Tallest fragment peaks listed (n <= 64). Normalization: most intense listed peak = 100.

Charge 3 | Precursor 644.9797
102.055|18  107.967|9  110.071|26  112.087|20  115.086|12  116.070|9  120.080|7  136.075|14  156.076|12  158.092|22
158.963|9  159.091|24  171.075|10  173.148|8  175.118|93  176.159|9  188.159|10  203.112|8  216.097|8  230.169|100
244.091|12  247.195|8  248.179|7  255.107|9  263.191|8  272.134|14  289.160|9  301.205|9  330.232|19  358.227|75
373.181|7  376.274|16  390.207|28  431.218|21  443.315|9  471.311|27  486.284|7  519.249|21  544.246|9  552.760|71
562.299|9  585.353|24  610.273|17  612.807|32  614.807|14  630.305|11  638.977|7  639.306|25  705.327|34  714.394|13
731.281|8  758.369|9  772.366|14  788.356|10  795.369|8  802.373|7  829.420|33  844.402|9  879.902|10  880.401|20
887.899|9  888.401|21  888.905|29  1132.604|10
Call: [+229.1629]-QINEDNERWETNR, probability 99%
Modified residues: a TMT 6/10/11-plex tag on the N-terminus
Chemical formula: C77[13C]4H126N25[15N]O29
Calculated monoisotopic mass: 1931.9289 Da
Precursor error: -6.0 ppm
Explained intensity: 67%
Bond coverage: 11 of 12
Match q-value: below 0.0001
Measured neutral mass: 1931.917 Da
Peak labels:
102.055	immonium E
112.087	immonium R-17
158.092	y1-17
159.091	immonium W
175.118	y1
216.097	TN internal
230.169	whole tag
244.091	NE internal
272.134	y2-17
289.160	y2
330.232	a1
358.227	b1
373.181	y3-17
390.207	y3
431.218	y6^2
443.315	a2
471.311	b2
519.249	y4
544.246	y8-17^2
552.760	y8^2
585.353	b3
610.273	y9^2
614.807	b8^2
638.977	precursor-18^3
639.306	precursor-17^3
705.327	y5
714.394	b4
772.366	b10^2
788.356	y12^2
829.420	b5
844.402	y6-17

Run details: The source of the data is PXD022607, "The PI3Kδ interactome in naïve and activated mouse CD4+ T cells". Sample from Mus musculus. Sample details: material: CD4+ T cell blasts; extract: streptavidin affinity purification; mixed: p110δ-AviTag vs control pull-down, unstimulated vs TCR-stimulated. Digested with trypsin. How were the spectra acquired? On Q Exactive Plus, using HCD.